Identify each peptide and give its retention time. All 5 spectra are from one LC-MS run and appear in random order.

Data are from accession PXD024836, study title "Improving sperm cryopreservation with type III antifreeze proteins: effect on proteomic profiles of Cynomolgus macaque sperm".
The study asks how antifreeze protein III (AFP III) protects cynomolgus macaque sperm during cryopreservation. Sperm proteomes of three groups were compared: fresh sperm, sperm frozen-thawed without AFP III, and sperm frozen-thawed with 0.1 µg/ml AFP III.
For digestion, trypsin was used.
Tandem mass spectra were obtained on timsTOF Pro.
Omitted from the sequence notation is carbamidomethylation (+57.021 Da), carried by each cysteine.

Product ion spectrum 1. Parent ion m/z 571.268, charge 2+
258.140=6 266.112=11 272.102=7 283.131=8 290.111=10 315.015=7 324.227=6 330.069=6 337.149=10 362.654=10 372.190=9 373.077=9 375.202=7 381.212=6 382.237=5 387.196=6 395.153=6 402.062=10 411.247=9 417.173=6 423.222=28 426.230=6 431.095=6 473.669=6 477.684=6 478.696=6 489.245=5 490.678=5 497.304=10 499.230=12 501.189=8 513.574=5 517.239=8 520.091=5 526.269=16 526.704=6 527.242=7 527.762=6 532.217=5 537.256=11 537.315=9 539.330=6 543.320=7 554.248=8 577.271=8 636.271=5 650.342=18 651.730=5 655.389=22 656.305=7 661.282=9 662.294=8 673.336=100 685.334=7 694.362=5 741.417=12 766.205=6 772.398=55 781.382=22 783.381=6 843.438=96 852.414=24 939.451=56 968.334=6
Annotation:
y3: 423.222
y4: 537.256
y5: 650.342
y6: 781.382
y7: 852.414
y8: 939.451
b3: 290.111
y2-H2O: 258.140
y9-NH3++: 527.242
b3-H2O: 272.102
Potential peptides:
  AMSAMINFEK: 0.99
Retention time: 33.2 min

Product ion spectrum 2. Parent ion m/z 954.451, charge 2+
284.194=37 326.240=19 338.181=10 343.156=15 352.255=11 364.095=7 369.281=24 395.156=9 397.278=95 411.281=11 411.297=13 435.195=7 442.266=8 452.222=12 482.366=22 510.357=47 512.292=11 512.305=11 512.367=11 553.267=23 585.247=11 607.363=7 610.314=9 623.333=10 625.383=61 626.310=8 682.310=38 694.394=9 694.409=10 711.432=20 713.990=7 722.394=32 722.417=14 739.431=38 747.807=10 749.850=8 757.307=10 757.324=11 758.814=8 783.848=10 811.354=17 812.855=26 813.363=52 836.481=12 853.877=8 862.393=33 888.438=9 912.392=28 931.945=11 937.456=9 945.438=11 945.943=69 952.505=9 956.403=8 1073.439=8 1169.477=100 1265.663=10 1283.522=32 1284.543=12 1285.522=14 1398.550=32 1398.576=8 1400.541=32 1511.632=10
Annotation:
y2: 338.181
y3: 452.222
y4: 553.267
y5: 682.310
y6: 811.354
y7: 912.392
y9: 1169.477
y9++: 585.247
y10: 1283.522
y11: 1398.550
y12: 1511.632
y13++: 812.855
y14++: 862.393
b3: 284.194
b4: 397.278
b5: 510.357
b6: 625.383
b7: 739.431
b8: 836.481
y3-NH3: 435.195
y12-NH3++: 747.807
y14-NH3++: 853.877
b7-NH3: 722.394
a4: 369.281
a5: 482.366
a7: 711.432
p-H2O++: 945.438
p-NH3++: 945.943
int. LVL: 326.240
int. LDN: 343.156
Potential peptides:
  ALVLLDNPCTEETNYR: 0.99
Retention time: 43.9 min

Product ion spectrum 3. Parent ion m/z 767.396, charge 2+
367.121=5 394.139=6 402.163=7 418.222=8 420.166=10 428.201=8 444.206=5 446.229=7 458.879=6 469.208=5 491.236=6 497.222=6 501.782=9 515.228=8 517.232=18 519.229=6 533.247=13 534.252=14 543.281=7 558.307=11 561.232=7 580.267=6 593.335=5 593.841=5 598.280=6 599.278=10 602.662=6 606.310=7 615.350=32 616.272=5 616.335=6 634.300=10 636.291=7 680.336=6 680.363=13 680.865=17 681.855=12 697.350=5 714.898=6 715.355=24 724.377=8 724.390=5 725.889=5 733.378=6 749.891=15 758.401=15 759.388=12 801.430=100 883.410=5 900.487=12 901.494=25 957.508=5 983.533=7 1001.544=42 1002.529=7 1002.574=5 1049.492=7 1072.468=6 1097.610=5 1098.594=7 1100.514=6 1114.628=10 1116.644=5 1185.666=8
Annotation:
y6: 615.350
y7: 801.430
y8: 900.487
y9: 1001.544
y10: 1114.628
y11: 1185.666
y11++: 593.335
y13++: 680.363
b5: 420.166
b6: 533.247
b7: 634.300
b8: 733.378
b14++: 680.336
y9-H2O: 983.533
y10-NH3: 1097.610
b5-H2O: 402.163
b8-H2O: 715.355
p-H2O++: 758.401
y11++ iso1: 593.841
y13++ iso1: 680.865
Potential peptides:
  SSSSALTVWGTGKPR: 0.99
Retention time: 19.1 min

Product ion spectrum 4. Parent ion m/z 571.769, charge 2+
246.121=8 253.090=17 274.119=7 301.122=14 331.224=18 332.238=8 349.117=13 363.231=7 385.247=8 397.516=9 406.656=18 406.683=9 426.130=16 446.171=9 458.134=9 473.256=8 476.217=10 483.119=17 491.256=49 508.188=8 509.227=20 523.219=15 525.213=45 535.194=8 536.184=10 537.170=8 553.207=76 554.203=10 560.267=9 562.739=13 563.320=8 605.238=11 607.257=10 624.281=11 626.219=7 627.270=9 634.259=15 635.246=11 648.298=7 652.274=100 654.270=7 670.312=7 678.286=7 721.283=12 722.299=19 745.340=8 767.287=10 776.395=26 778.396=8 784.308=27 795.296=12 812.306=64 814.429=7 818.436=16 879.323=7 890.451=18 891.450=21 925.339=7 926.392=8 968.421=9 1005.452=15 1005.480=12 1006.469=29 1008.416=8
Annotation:
y3: 331.224
y4: 491.256
y6: 776.395
y7: 890.451
y8: 1005.480
b2: 253.090
b4: 553.207
b5: 652.274
b6: 812.306
b6++: 406.656
b3-H2O: 349.117
b4-H2O: 535.194
b4-NH3: 536.184
b5-H2O: 634.259
b5-NH3: 635.246
a4: 525.213
a5: 624.281
a6: 784.308
Potential peptides:
  HDNWVCLAK: 0.98
Retention time: 16.0 min

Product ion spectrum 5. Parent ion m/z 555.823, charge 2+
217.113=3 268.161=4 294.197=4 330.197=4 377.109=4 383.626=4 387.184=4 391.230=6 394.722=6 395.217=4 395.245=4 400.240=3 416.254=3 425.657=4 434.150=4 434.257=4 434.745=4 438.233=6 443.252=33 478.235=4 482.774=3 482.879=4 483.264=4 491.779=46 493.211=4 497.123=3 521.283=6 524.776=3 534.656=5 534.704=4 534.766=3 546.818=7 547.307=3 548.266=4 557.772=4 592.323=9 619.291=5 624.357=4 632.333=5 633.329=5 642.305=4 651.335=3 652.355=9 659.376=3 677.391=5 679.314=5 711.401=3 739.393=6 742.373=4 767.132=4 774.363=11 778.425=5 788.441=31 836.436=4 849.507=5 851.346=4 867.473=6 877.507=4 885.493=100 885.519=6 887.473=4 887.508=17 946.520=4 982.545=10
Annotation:
y4: 434.257
y5: 521.283
y6: 592.323
y8: 788.441
y8++: 394.722
y9: 885.493
y9++: 443.252
y10: 982.545
y10++: 491.779
b7: 677.391
b9: 877.507
b10++: 482.774
y2-NH3: 217.113
y9-H2O: 867.473
y10-NH3++: 483.264
b7-H2O: 659.376
b7-H2O++: 330.197
b10-H2O: 946.520
a9: 849.507
p-H2O++: 546.818
p-NH3++: 547.307
int. PVA: 268.161
int. PPPV: 391.230
Potential peptides:
  KPPPVASTVSK: 0.99
Retention time: 5.4 min